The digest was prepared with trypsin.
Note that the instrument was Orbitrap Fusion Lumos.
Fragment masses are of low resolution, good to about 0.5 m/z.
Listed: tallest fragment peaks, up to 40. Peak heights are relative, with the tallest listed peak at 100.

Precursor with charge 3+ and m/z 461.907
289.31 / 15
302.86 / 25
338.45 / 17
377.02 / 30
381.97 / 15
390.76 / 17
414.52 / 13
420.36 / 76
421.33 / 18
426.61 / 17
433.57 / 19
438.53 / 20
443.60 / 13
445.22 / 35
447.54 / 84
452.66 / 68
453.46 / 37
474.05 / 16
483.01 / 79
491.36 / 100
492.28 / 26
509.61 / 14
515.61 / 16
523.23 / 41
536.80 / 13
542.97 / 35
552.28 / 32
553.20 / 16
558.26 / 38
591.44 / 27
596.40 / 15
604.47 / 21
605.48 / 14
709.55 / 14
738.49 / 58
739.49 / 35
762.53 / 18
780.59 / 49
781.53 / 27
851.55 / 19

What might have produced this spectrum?
1) ETHEVIAIAMNR, probability 0.99

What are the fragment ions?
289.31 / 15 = y(2)
302.86 / 25 = y(5)++
338.45 / 17 = y(6)++
377.02 / 30 = n/a
381.97 / 15 = b(7)-H2O++
390.76 / 17 = b(7)++
414.52 / 13 = n/a
420.36 / 76 = y(3)
421.33 / 18 = y(3) isotope
426.61 / 17 = n/a
433.57 / 19 = n/a
438.53 / 20 = b(8)-H2O++
443.60 / 13 = n/a
445.22 / 35 = n/a
447.54 / 84 = b(8)++
452.66 / 68 = n/a
453.46 / 37 = n/a
474.05 / 16 = b(9)-H2O++
483.01 / 79 = b(9)++
491.36 / 100 = y(4)
492.28 / 26 = y(4) isotope
509.61 / 14 = n/a
515.61 / 16 = n/a
523.23 / 41 = n/a
536.80 / 13 = n/a
542.97 / 35 = n/a
552.28 / 32 = n/a
553.20 / 16 = n/a
558.26 / 38 = n/a
591.44 / 27 = n/a
596.40 / 15 = b(5)
604.47 / 21 = y(5)
605.48 / 14 = n/a
709.55 / 14 = b(6)
738.49 / 58 = n/a
739.49 / 35 = n/a
762.53 / 18 = b(7)-H2O
780.59 / 49 = b(7)
781.53 / 27 = b(7) isotope
851.55 / 19 = n/a

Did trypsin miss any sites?
None.